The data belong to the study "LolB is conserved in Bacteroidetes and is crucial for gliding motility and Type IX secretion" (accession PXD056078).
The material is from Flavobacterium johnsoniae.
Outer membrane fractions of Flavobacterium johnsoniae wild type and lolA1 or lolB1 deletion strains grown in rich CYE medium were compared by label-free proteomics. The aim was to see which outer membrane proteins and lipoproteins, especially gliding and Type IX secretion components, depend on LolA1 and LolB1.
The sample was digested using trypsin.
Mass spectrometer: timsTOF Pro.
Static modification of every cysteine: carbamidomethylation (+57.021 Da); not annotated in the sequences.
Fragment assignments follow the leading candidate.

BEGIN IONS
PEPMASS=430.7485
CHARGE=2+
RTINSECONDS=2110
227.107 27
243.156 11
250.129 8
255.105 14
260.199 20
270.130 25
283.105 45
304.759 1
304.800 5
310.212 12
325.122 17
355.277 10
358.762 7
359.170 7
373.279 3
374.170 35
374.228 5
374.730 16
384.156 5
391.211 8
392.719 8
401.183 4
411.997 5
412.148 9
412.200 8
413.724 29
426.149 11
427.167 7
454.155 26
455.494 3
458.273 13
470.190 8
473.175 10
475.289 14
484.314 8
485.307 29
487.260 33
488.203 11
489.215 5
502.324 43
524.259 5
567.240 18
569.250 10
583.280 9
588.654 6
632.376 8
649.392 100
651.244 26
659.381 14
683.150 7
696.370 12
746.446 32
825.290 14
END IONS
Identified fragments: y2 (260.199), y3 (373.279), y4 (502.324), y5 (649.392), y6 (746.446), b3 (359.170), y4-H2O (484.314), y4-NH3^2 (243.156), y5-NH3 (632.376), b5-H2O (583.280), b6-H2O (696.370), internal-PFE (374.170)
Putative peptide: NPFEIIK (fairly high, 95%)
Elemental formula: C41H65N9O11
Calculated mass: 859.4804 Da
Error: +2.4 ppm
Matched intensity: 35%
Backbone bonds with an ion: 5 of 6
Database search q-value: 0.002
Protein: TIGR03643 family protein (BKM63_12705, A0A1J7BS08)
Residues: 26-32
Protein's organism: Flavobacterium johnsoniae
Observed mass: 859.482 Da
Order not fixed by the main ion series: I6-K7